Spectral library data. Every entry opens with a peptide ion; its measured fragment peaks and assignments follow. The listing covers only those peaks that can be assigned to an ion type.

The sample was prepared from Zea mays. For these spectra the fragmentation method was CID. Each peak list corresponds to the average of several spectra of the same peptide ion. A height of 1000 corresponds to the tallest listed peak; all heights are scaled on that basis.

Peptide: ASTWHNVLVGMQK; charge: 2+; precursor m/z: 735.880
463.227 (728)[y4]  513.270 (374)[y9^2]  555.256 (267)[a5]  583.254 (491)[b5]  606.311 (415)[y10^2]  675.375 (353)[y6]  697.293 (281)[b6]  727.364 (1000)[precursor-17^2]
774.444 (297)[y7]  796.363 (726)[b7]  888.483 (588)[y8]  909.453 (596)[b8]  910.444 (312)[b8+i]  1008.503 (330)[b9]  1009.521 (329)[b9+i]  1025.545 (676)[y9]
1026.534 (365)[y9+i]  1065.534 (400)[b10]
Estimated probability: 99%

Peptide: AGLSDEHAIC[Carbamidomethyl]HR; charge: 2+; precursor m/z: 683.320
426.201 (176)[b5-18]  444.203 (198)[b5]  472.206 (1000)[y3]  585.283 (284)[y4]  638.787 (650)[y11-18^2]  656.332 (299)[y5]  674.298 (53)[precursor-18^2]  674.823 (173)[precursor-17^2]
710.305 (156)[b7]  711.298 (133)[b7+i]  753.339 (261)[a8]  781.337 (367)[b8]  793.383 (221)[y6]  922.429 (427)[y7]  923.420 (434)[y7+i]  1037.462 (256)[y8]
1124.476 (166)[y9]
Estimated probability: 99%

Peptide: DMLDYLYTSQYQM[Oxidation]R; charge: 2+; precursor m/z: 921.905
475.181 (185)[b4]  505.261 (219)[int. LDYL]  610.254 (361)[a5]  613.272 (415)[y4]  638.237 (443)[b5]  741.320 (478)[y5]  751.322 (254)[b6]  828.360 (269)[y6]
913.393 (166)[precursor-17^2]  914.392 (292)[b7]  915.409 (187)[b7+i]  929.401 (753)[y7]  1015.437 (211)[b8]  1092.462 (1000)[y8]
Estimated probability: 99%